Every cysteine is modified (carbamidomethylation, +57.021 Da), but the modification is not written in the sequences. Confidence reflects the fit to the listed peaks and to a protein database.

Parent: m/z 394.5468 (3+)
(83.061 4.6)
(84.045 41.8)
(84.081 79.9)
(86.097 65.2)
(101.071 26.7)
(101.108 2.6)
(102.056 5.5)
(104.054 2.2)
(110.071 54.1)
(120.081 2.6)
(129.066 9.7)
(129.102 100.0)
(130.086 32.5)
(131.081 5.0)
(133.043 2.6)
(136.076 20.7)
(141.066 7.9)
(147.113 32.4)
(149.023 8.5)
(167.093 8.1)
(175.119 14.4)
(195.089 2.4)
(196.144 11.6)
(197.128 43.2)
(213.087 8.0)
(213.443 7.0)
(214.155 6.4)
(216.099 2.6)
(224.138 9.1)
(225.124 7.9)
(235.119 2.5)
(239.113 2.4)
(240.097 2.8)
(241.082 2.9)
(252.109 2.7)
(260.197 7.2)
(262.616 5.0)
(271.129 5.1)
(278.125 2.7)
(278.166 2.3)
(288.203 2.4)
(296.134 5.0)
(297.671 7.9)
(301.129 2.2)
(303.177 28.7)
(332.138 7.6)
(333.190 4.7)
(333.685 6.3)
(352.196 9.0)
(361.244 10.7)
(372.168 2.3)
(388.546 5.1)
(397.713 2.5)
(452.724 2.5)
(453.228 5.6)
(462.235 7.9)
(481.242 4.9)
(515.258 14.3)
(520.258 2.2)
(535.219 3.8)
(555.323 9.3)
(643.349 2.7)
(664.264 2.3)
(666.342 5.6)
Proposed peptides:
1. QLQEQGHTLK: 0.90
Modifications: none
Elemental formula: C50H84N16O17
Precursor mass error: -1.2 ppm
Backbone bonds with an ion: 4 of 9
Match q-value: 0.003
From protein: Glucosidase 2 subunit beta (DPMN_056755, A0A9D4CV50)
Position in protein: 105-114
Species: Dreissena polymorpha
Stretches of unproven order: Q1-Q5, G6-H7
Peaks accounted for:
(83.061 4.6) = ?
(84.045 41.8) = imm. E-H2O
(84.081 79.9) = imm. K-NH3
(86.097 65.2) = imm. L/I
(101.071 26.7) = a1
(101.108 2.6) = imm. K
(102.056 5.5) = imm. E
(104.054 2.2) = ?
(110.071 54.1) = imm. H
(120.081 2.6) = ?
(129.066 9.7) = ?
(129.102 100.0) = y1-H2O
(130.086 32.5) = y1-NH3
(131.081 5.0) = ?
(133.043 2.6) = ?
(136.076 20.7) = ?
(141.066 7.9) = ?
(147.113 32.4) = y1
(149.023 8.5) = ?
(167.093 8.1) = ?
(175.119 14.4) = ?
(195.089 2.4) = ?
(196.144 11.6) = ?
(197.128 43.2) = ?
(213.087 8.0) = ?
(213.443 7.0) = ?
(214.155 6.4) = a2
(216.099 2.6) = ?
(224.138 9.1) = b2-H2O
(225.124 7.9) = b2-NH3
(235.119 2.5) = ?
(239.113 2.4) = ?
(240.097 2.8) = ?
(241.082 2.9) = ?
(252.109 2.7) = ?
(260.197 7.2) = y2
(262.616 5.0) = ?
(271.129 5.1) = ?
(278.125 2.7) = GHT-H2O internal
(278.166 2.3) = y5++
(288.203 2.4) = ?
(296.134 5.0) = GHT internal
(297.671 7.9) = ?
(301.129 2.2) = ?
(303.177 28.7) = ?
(332.138 7.6) = ?
(333.190 4.7) = y6-H2O++
(333.685 6.3) = y6-NH3++
(352.196 9.0) = b3-H2O
(361.244 10.7) = y3
(372.168 2.3) = ?
(388.546 5.1) = prec-H2O+++
(397.713 2.5) = y7-H2O++
(452.724 2.5) = ?
(453.228 5.6) = ?
(462.235 7.9) = y8-NH3++
(481.242 4.9) = b4-H2O
(515.258 14.3) = ?
(520.258 2.2) = ?
(535.219 3.8) = ?
(555.323 9.3) = y5
(643.349 2.7) = ?
(664.264 2.3) = ?
(666.342 5.6) = ?

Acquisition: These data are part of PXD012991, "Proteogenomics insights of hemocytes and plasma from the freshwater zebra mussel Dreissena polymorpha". The sample material stems from Dreissena polymorpha. Enzymatic digestion was performed using trypsin. Data were collected on Q Exactive.